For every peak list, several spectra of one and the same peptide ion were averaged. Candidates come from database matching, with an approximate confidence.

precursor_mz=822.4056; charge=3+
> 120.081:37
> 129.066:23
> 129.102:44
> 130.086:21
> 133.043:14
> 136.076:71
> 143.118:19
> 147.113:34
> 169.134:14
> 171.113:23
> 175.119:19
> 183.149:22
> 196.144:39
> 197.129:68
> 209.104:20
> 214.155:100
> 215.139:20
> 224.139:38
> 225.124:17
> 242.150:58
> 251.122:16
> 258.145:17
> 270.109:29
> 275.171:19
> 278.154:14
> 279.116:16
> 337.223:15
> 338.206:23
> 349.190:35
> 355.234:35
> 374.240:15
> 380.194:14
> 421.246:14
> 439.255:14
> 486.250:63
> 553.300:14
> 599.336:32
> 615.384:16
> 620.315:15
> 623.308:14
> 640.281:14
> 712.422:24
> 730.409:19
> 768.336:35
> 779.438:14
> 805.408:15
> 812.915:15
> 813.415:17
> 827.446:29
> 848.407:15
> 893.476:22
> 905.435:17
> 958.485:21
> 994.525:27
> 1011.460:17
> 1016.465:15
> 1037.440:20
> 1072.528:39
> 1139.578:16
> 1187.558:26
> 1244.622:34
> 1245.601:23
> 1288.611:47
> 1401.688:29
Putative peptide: NY(triox)NRARQLLTDNMDILHAMK
How sure: very high
Modifications: trioxidation on Y2 | Chemical formula: C102H169N33O34S2 | Matched intensity: 35% | Cleavages seen: 12 of 19 | Protein match: ATP-dependent zinc metalloprotease FtsH (ftsH, P0AAI3) | Protein positions: 556-575 | Taxon: Escherichia coli | Residues the ladder does not order: N1-L8
Fragment annotation:
129.102 y1-H2O
130.086 y1-NH3
136.076 immonium Y
147.113 y1
278.154 y2
349.190 y3
355.234 int(QLL)
486.250 y4
599.336 y5
712.422 y6
812.915 y14-H2O^2+
813.415 y14-NH3^2+
827.446 y7
958.485 y8
1072.528 y9
1187.558 y10
1288.611 y11
1401.688 y12

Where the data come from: Organism: Escherichia coli. Dissociation method: HCD.